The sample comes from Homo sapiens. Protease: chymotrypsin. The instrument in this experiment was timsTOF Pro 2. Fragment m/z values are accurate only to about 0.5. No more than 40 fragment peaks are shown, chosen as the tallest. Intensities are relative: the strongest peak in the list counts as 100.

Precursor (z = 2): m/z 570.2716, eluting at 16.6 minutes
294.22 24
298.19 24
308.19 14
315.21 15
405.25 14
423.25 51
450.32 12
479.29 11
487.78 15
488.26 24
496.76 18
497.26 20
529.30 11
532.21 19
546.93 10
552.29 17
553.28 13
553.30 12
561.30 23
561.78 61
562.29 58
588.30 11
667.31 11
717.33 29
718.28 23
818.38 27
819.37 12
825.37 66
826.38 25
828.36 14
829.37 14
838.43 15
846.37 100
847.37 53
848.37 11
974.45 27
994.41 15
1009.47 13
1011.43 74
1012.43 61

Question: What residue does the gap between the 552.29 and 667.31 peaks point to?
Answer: Between the peaks lies a gap of 115.02, matching aspartate (D), for which the residue mass is 115.03.

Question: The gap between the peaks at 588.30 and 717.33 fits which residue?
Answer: Observed 129.03, residue mass 129.04, matched to glutamate (E).

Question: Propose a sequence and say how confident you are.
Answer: KWGTDEEKF 0.99

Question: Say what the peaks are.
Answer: 294.22: y2+, 298.19: b2-NH3+, 315.21: b2+, 405.25: y3-H2O+, 423.25: y3+, 487.78: b8++, 552.29: y4+, 561.30: precursor-H2O++, 588.30: b5+, 667.31: y5+, 717.33: b6+, 818.38: a7+, 825.37: y7+, 826.38: y7+ isotope, 828.36: b7-H2O+, 829.37: b7-NH3+, 846.37: b7+, 847.37: b7+ isotope, 974.45: b8+, 994.41: y8-NH3+, 1011.43: y8+

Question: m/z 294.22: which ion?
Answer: m/z 294.22 is labelled y2+, which refers to the last 2 residues (KF), charge 1+.